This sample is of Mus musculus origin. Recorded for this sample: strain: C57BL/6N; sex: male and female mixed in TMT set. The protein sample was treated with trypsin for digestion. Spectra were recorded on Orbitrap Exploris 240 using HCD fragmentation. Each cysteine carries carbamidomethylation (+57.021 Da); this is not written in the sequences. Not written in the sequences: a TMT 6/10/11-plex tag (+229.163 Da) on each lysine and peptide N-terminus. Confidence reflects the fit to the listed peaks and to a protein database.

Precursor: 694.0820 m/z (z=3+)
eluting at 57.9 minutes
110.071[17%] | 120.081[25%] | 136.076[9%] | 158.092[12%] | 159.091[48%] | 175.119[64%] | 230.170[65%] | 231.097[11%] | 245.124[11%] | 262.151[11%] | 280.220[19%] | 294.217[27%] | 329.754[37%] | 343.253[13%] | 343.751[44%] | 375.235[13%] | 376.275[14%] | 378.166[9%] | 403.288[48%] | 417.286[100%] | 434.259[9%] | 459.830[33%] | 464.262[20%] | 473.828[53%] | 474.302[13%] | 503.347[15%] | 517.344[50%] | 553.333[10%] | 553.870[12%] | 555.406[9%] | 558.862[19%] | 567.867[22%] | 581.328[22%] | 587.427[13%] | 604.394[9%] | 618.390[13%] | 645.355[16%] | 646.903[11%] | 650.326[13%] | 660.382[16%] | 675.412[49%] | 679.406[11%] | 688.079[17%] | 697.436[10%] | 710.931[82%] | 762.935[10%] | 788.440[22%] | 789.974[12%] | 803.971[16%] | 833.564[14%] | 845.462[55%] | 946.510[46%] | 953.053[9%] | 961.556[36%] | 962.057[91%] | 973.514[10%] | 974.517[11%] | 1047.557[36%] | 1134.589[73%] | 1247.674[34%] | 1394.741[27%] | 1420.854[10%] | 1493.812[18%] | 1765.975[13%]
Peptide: KVFLSTTGGAWVISR
How sure: 0.99
Also possible: none
PTMs: only the fixed ones; Mass error: -0.2 ppm; Cleavages seen: 14 of 14; Protein match: Flavin-containing monooxygenase 1 (Fmo1, P50285); Protein's organism: Mus musculus
Labelled peaks: [(120.08, "Imm-F"), (158.09, "y1-NH3"), (159.09, "Imm-W"), (175.12, "y1"), (230.17, "whole tag"), (245.12, "y2-NH3"), (262.15, "y2"), (294.22, "b1(2+)"), (343.75, "b2(2+)"), (375.24, "y3"), (417.29, "b3(2+)"), (473.83, "b4(2+)"), (474.30, "y4"), (517.34, "b5(2+)"), (558.86, "b6-H2O(2+)"), (567.87, "b6(2+)"), (587.43, "b1"), (618.39, "b7(2+)"), (646.90, "b8(2+)"), (660.38, "y5"), (675.41, "b9(2+)"), (688.08, "parent-H2O(3+)"), (710.93, "b10(2+)"), (788.44, "y7"), (803.97, "b11(2+)"), (833.56, "b3"), (845.46, "y8"), (946.51, "y9"), (1047.56, "y10"), (1134.59, "y11"), (1247.67, "y12"), (1394.74, "y13"), (1420.85, "b10"), (1493.81, "y14")]